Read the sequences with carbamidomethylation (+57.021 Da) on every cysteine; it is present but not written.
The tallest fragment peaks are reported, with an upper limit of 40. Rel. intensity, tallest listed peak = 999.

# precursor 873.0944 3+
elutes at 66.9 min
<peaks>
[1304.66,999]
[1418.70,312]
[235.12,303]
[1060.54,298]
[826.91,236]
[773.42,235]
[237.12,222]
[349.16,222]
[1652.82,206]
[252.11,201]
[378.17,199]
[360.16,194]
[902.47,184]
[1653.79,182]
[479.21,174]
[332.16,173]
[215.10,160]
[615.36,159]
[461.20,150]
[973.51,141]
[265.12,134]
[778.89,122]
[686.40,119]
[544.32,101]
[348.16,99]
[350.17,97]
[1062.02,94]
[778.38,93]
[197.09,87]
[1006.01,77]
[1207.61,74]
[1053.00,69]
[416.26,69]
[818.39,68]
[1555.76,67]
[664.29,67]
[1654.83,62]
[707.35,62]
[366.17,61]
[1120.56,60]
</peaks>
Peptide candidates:
  [+42.0106]-ATYTQGTVTPHNPFSAESAAQQLR	0.99
Modifications: acetylation on the N-terminus
Monoisotopic mass: 2616.2568 Da
Precursor error: +1.7 ppm
Matched intensity: 91%
Cleavages seen: 18 of 23
Neutral mass: 2616.261 Da
Order taken from the database: A1-T2, T7-T9, Q22-R24
What each peak is:
- y3, 416.26
- y4, 544.32
- y5, 615.36
- y6, 686.40
- y7, 773.42
- y8, 902.47
- y9, 973.51
- y10, 1060.54
- y11, 1207.61
- y12, 1304.66
- y13, 1418.70
- y14, 1555.76
- y14++, 778.38
- y15, 1652.82
- y15++, 826.91
- y19++, 1006.01
- y21++, 1120.56
- b2, 215.10
- b3, 378.17
- b4, 479.21
- b6, 664.29
- y15-NH3++, 818.39
- b2-H2O, 197.09
- b3-H2O, 360.16
- b4-H2O, 461.20
- a3, 350.17
- int. PH, 235.12
- int. TY-CO, 237.12
- int. HN, 252.11
- int. TY, 265.12
- int. PFS, 332.16
- int. TYT-H2O, 348.16
- int. PHN, 349.16
- int. TYT, 366.17

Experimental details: Species: Dreissena polymorpha. Proteins were proteolysed with trypsin. Instrument for these spectra: Q Exactive.